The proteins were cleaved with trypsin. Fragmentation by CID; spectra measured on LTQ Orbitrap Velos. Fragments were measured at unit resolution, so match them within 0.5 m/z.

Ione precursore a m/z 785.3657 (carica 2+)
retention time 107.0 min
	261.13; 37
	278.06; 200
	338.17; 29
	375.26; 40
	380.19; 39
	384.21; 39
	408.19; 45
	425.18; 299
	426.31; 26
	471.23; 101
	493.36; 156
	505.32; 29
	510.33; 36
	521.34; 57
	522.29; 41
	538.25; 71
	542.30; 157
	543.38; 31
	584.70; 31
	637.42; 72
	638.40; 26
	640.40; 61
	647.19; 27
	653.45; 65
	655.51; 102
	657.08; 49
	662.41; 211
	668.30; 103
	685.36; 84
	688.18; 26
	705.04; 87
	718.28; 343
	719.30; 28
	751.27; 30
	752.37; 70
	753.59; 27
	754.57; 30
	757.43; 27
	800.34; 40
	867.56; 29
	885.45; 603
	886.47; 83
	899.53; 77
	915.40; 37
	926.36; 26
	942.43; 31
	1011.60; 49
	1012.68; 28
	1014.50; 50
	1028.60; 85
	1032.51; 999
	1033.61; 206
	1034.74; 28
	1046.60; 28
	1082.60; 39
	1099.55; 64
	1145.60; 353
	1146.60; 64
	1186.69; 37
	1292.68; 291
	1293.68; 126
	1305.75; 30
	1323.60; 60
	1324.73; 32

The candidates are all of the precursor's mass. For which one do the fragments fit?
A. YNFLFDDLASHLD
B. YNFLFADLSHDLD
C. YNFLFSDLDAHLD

A fits best.

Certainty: 99%
Assigned peaks:
| m/z | ion |
|---|---|
| 261.13 | b2-NH3+ |
| 278.06 | b2+ |
| 384.21 | y3+ |
| 408.19 | b3-NH3+ |
| 425.18 | b3+ |
| 426.31 | b3+ isotope |
| 471.23 | y4+ |
| 510.33 | a4+ |
| 521.34 | b4-NH3+ |
| 538.25 | b4+ |
| 542.30 | y5+ |
| 543.38 | y5+ isotope |
| 637.42 | y6-H2O+ |
| 638.40 | y6-H2O+ isotope |
| 655.51 | y6+ |
| 662.41 | b11++ |
| 668.30 | b5-NH3+ |
| 685.36 | b5+ |
| 752.37 | y7-H2O+ |
| 800.34 | b6+ |
| 885.45 | y8+ |
| 886.47 | y8+ isotope |
| 915.40 | b7+ |
| 1014.50 | y9-H2O+ |
| 1028.60 | b8+ |
| 1032.51 | y9+ |
| 1033.61 | y9+ isotope |
| 1082.60 | b9-NH3+ |
| 1099.55 | b9+ |
| 1145.60 | y10+ |
| 1146.60 | y10+ isotope |
| 1186.69 | b10+ |
| 1292.68 | y11+ |
| 1293.68 | y11+ isotope |
| 1305.75 | b11-H2O+ |
| 1323.60 | b11+ |
| 1324.73 | b11+ isotope |